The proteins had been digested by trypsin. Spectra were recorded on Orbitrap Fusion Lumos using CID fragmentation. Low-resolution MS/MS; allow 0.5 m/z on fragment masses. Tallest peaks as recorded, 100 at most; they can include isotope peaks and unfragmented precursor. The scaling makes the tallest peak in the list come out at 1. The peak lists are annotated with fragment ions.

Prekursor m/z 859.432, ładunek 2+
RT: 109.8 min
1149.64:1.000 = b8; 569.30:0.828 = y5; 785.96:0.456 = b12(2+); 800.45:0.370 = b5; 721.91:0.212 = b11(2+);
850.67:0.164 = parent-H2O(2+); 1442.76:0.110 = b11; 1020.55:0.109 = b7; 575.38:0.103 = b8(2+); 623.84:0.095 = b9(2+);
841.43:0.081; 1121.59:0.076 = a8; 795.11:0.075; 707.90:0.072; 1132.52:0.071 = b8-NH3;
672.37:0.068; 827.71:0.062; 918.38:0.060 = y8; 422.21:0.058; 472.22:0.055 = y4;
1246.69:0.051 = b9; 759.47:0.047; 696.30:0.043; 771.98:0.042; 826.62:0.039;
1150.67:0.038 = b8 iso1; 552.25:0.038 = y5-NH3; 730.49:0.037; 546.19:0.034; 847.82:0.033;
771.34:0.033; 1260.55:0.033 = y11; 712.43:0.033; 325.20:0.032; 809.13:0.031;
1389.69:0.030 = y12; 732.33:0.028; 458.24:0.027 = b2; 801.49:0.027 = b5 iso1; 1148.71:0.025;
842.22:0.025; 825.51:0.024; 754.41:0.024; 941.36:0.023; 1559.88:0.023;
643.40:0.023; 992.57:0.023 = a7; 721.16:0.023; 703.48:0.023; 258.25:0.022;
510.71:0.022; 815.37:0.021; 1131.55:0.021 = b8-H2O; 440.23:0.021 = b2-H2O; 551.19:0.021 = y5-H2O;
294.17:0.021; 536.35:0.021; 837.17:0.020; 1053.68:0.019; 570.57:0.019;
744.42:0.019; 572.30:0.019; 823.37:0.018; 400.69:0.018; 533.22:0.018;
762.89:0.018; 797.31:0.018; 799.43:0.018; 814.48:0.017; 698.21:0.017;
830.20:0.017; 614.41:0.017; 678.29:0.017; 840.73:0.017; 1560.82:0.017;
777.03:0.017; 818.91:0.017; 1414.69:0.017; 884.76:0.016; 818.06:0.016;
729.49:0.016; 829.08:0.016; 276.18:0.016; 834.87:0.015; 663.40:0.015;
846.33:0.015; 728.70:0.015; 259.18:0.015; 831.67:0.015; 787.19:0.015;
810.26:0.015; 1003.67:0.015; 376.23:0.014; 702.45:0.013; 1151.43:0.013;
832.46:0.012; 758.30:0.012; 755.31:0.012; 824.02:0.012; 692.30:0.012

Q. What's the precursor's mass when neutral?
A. With 1.00728 as the proton mass, (m/z − 1.00728) × 2 = 1716.849 Da.

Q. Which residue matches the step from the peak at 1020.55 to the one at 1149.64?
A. The interval measures 129.09 and matches glutamate (E), residue mass 129.04.

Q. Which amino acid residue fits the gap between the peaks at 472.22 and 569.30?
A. A difference of 97.08 is observed; it matches proline (P), residue mass 97.05.

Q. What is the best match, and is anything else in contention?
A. (tmt)-VERADGYEPPVQE
Confidence: very strong